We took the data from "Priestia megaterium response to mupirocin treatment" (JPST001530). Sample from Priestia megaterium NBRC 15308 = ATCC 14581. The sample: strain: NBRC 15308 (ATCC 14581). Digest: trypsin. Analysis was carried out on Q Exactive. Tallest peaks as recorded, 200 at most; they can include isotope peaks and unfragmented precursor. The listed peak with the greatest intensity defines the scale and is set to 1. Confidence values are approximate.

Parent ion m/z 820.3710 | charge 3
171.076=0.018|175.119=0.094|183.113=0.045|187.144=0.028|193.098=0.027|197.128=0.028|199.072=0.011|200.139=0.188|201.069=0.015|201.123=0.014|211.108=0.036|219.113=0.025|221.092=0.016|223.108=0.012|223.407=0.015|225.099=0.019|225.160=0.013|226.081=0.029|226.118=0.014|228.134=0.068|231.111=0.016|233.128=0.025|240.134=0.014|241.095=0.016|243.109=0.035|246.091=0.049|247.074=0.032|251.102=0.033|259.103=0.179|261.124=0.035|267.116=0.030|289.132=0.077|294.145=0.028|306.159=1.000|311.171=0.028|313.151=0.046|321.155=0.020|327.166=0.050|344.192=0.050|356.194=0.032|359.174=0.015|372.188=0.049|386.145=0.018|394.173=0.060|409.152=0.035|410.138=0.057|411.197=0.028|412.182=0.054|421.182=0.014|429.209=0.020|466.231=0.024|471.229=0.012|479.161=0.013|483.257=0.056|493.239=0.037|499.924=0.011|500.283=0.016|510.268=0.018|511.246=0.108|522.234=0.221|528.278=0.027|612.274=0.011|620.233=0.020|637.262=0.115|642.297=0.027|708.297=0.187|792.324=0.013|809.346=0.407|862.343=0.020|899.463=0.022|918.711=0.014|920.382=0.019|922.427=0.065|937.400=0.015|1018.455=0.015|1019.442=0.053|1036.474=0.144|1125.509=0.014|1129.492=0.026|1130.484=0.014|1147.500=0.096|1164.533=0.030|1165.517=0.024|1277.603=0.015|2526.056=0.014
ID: SGNIGVMDYMNIQNLTADTDMR
P(correct): 99%
Mods: none | Precursor error: -0.6 ppm | Backbone bonds with an ion: 16 of 21 | Protein match: Flotillin-like protein FloA (floA, A0A0B6AU39) | Residues: 293-314 | Stretches of unproven order: S1-N3, M7-Y9, M10-N11
Explained peaks: y1 +R (175.119); y2 +M (306.159); y3 +D (421.182); y4 +T (522.234); y5 +D (637.262); y6 +A (708.297); y7 +T (809.346); y8 +L (922.427); y9 +N (1036.474); y10 +Q (1164.533); y11 +I (1277.603); b3 +SGN (259.103); b4 +I (372.188); b5 +G (429.209); b6 +V (528.278); b9 +MDY (937.400); y2-NH3 (289.132); y5-NH3 (620.233); y7-NH3 (792.324); y9-H2O (1018.455); y9-NH3 (1019.442); y10-NH3 (1147.500); b3-H2O (241.095); b5-H2O (411.197); b5-NH3 (412.182); b6-H2O (510.268); b6-NH3 (511.246); b7-NH3 (642.297); b9-NH3 (920.382); a3 (231.111); a4 (344.192); a6 (500.283); int NI-CO (200.139); int NI (228.134); int QN (243.109); int MN (246.091); int MD (247.074); int NIQ (356.194); int MNI (359.174); int YMN (409.152); int MDY (410.138)